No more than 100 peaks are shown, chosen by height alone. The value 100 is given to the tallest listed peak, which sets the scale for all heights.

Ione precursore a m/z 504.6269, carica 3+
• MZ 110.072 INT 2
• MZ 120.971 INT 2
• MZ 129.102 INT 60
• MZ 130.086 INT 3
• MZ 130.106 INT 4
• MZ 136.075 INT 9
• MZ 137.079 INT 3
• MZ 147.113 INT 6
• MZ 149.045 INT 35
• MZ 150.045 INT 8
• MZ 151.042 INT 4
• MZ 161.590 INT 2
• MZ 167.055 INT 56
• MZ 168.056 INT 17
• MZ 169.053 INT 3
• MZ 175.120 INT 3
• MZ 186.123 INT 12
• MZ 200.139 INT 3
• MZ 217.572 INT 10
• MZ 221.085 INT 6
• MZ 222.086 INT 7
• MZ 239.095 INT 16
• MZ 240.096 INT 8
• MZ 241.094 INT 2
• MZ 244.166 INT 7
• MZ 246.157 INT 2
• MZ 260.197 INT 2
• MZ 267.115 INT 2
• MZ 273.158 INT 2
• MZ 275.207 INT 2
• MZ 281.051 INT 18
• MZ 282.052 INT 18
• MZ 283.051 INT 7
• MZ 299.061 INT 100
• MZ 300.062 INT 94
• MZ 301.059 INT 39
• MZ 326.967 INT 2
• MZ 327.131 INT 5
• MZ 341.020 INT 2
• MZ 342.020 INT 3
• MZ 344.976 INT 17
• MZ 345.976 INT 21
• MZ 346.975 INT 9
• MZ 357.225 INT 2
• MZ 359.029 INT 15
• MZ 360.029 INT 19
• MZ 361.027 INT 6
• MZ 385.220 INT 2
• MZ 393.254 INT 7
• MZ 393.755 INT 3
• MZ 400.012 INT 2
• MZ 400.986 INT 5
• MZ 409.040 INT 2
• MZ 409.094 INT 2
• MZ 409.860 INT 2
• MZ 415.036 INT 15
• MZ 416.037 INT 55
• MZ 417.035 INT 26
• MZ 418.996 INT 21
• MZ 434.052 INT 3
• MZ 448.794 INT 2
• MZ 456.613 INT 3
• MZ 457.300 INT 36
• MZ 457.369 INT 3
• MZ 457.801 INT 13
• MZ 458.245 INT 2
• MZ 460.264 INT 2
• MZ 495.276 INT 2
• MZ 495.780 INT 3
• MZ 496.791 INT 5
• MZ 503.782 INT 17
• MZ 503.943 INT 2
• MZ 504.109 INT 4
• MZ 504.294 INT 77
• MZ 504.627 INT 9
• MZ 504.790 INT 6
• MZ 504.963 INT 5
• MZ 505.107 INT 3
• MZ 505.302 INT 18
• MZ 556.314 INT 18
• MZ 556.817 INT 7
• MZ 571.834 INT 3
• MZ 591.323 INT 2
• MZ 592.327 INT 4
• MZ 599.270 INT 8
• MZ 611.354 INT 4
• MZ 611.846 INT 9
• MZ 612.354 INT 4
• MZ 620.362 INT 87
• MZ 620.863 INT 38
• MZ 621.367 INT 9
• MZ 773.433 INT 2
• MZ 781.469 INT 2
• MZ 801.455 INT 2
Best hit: SGKPGGDVRERIIK (highly likely, 90%)
Modifications: none | Molecular formula: C64H114N22O20 | Error: +0.6 ppm | Cleavages seen: 5 of 13 | Protein: Succinyl-CoA:3-ketoacid coenzyme A transferase 1, mitochondrial (Oxct1, Q9D0K2) | Protein positions: 294-307 | Order not fixed by the main ion series: S1-K3, G5-D7, V8-I12
Marked peaks:
* 147.113 = y1
* 260.197 = y2
* 457.300 = y7^2+
* 571.834 = y10^2+
* 620.362 = y11^2+
* 273.158 = b3
* 599.270 = b7
* 129.102 = y1-18
* 130.086 = y1-17
* 611.354 = y11-18^2+
* 611.846 = y11-17^2+
* 504.627 = precursor^3+
* 130.106 = y1-18 iso1
* 457.801 = y7^2+ iso1
* 504.963 = precursor^3+ iso1
* 620.863 = y11^2+ iso1
* 621.367 = y11^2+ iso2

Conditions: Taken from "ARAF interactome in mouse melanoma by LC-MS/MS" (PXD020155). The sample under study is from Mus musculus. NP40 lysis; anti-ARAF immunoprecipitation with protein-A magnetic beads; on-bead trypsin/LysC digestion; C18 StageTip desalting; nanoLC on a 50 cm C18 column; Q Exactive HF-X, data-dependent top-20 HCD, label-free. Experimental condition: strain: NRAS-mutated mouse melanoma cells; material: cultured melanoma cells; medium: HAM F-12 with 10% fetal bovine serum; extract: anti-ARAF immunoprecipitation, on-bead tryptic digest. Proteolysis was carried out with trypsin. These are HCD spectra acquired on Q Exactive HF-X.